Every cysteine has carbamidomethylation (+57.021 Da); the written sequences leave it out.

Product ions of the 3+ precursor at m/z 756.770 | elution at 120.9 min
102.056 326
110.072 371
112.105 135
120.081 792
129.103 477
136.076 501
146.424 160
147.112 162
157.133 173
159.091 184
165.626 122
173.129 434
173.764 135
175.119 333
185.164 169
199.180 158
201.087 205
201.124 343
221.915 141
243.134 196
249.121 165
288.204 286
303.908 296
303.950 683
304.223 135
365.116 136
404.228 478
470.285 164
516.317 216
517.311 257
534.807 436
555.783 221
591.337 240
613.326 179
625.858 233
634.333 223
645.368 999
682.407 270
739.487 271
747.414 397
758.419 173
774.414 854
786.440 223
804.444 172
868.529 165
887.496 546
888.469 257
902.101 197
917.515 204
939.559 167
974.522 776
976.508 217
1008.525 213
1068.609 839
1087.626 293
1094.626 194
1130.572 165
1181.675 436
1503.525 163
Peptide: RVLSLGLEAEILSLEGAITQR (0.99)
Modified residues: none
Elemental formula: C99H174N28O32
Explained intensity: 53%
Bonds covered: 12 of 20
Annotated peaks:
y1 175.119
y3 404.228
y4 517.311
y6 645.368
y7 774.414
y8 887.496
y9 974.522
y10 1087.626
b7 739.487
b8 868.529
b9 939.559
b9++ 470.285
b10 1068.609
b10++ 534.807
b11 1181.675
b2-NH3++ 120.081
b13-H2O++ 682.407
int(LS-CO) 173.129
int(EA) 201.087
int(LS) 201.124
int(LE) 243.134
immonium E 102.056

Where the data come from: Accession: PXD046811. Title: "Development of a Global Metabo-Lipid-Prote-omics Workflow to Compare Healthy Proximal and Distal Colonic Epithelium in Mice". The analysed material came from Mus musculus. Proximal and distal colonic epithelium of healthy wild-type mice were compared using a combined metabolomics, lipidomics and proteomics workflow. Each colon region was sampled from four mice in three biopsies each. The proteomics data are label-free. Digestion of the proteins employed trypsin. MS2 spectra: HCD, acquired on Q Exactive HF-X.